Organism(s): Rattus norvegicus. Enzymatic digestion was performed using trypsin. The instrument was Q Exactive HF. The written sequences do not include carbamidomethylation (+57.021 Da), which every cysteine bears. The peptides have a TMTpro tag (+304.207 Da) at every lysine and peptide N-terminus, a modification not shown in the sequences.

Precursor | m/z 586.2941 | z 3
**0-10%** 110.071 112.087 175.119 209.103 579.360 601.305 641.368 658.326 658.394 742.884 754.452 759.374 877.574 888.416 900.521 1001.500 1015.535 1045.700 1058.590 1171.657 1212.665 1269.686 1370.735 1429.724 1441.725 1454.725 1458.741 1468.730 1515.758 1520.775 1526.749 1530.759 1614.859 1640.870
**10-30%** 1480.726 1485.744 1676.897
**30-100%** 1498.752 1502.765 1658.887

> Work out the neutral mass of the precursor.
(m/z − 1.00728) × 3 = 1755.860 Da.

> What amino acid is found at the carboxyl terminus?
Arginine (R)

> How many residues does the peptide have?
Length: 14 residues.

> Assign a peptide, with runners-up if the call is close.
GAS[Phospho]RLETGPGGTNR
Certainty: firm
Also possible: none

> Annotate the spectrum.
imm(R-NH3) 112.087; y1 175.119; y6 601.305; y7 658.326; b4-H3PO4 658.394; b13-H3PO4^2 742.884; y8 759.374; y9 888.416; b6-H3PO4 900.521; y10 1001.500; b8-H3PO4 1058.590; b10-H3PO4 1212.665; b11-H3PO4 1269.686; b12-H3PO4 1370.735

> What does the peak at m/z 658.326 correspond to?
At m/z 658.326: y7, corresponding to the last 7 residues (GPGGTNR), charge 1+.